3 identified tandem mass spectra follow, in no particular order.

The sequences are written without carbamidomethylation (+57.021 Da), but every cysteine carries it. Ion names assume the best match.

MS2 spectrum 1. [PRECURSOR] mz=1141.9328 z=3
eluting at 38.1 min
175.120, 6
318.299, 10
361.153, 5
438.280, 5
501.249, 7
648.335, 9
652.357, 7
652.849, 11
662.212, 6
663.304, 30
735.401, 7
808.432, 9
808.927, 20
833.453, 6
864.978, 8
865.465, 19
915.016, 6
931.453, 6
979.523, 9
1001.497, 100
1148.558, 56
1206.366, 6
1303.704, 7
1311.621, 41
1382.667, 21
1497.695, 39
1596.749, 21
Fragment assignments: y1 175.120, b4-H2O 361.153, y9++ 501.249, b7 648.335, y6 663.304, b10 979.523, y9 1001.497, y10 1148.558, b14-H2O 1303.704, y11 1311.621, y12 1382.667, y13 1497.695, y14 1596.749
Matches:
1. YGSAIGVLAFLASAFFLVVDAYFPQISNATDR (probable, 90%)
Modifications: none
Monoisotopic mass: 3422.7551 Da
Bond coverage: 10 of 31
Protein's organism: Homo sapiens
Measured neutral mass: 3422.777 Da

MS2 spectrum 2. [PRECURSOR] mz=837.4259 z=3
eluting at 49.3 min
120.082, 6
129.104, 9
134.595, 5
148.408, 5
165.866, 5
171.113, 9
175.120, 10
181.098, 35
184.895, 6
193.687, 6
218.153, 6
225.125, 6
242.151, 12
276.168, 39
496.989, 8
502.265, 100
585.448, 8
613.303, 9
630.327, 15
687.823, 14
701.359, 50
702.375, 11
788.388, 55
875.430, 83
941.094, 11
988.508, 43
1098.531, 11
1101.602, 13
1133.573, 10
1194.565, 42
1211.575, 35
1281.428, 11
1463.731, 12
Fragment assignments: immonium F 120.082, int LG 171.113, y1 175.120, y2 276.168, y4 502.265, y5-NH3 613.303, y5 630.327, y6 701.359, y7 788.388, y8 875.430, y9 988.508, y10 1101.602, y22++ 1133.573, b12-NH3 1194.565, b12 1211.575
Matches:
1. FPTPLGPENSGNPTLLSSAQPETR (probable, 90%)
Modifications: none
Monoisotopic mass: 2509.2449 Da
Bond coverage: 11 of 23
Protein's organism: Homo sapiens
Measured neutral mass: 2509.256 Da

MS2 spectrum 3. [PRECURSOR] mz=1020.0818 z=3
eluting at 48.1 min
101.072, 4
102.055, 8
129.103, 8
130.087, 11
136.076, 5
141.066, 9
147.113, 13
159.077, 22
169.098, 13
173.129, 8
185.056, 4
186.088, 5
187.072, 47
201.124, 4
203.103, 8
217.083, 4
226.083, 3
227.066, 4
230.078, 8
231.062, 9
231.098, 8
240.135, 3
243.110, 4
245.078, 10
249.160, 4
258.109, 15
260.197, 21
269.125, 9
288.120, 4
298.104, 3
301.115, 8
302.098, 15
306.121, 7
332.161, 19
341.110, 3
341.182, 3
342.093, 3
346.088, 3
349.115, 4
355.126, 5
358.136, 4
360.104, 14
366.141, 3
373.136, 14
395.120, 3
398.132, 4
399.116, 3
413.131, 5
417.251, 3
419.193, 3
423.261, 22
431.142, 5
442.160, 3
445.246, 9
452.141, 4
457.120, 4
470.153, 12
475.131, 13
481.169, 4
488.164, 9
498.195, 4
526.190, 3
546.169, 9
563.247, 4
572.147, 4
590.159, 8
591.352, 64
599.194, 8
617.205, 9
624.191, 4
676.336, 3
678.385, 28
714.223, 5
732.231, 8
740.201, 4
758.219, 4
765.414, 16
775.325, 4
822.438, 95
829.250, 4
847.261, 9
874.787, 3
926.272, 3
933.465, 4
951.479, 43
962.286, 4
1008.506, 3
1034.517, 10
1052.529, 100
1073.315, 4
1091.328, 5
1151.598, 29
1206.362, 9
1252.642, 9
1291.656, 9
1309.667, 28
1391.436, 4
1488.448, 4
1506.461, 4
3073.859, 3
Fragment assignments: immonium Q 101.072, immonium E 102.055, y1-H2O 129.103, y1-NH3 130.087, immonium Y 136.076, y1 147.113, a2 159.077, int PA 169.098, int TV-CO 173.129, int GQ 186.088, b2 187.072, int TV 201.124, int TE-CO 203.103, int DE-CO 217.083, int DE-H2O 227.066, int DN 230.078, int DD 231.062, int TE 231.098, int NQ 243.110, int DE 245.078, b3 258.109, y2 260.197, int TEG 288.120, int DGQ 301.115, int ADD 302.098, int PAY 332.161, int DDE-H2O 342.093, int DDD 346.088, b4-H2O 355.126, int QDN 358.136, int DDE 360.104, b4 373.136, int SPAY 419.193, y3 423.261, int EADD 431.142, int PAYL 445.246, b5-H2O 470.153, int DDED 475.131, b5 488.164, y5 591.352, b6-H2O 599.194, b6 617.205, y6 678.385, b7-H2O 714.223, b7 732.231, y7 765.414, y8 822.438, b8-H2O 829.250, b8 847.261, y9-H2O 933.465, y9 951.479, b9 962.286, y10-H2O 1034.517, y10 1052.529, b10-H2O 1073.315, b10 1091.328, y11 1151.598, b11 1206.362, y12 1252.642, y13-H2O 1291.656, y13 1309.667, b13 1391.436, b14-H2O 1488.448, b14 1506.461
Matches:
1. GEADDEDDDEDGQDNQGTVTEGSSPAYLK selected as M+1 (probable, 90%)
Modifications: none
Monoisotopic mass: 3056.2127 Da
Bond coverage: 24 of 28
Protein's organism: Homo sapiens
Measured neutral mass: 3057.224 Da (M+1 peak)

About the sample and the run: Taxonomy: Homo sapiens. The proteins had been digested by trypsin. Tandem mass spectra were obtained by HCD.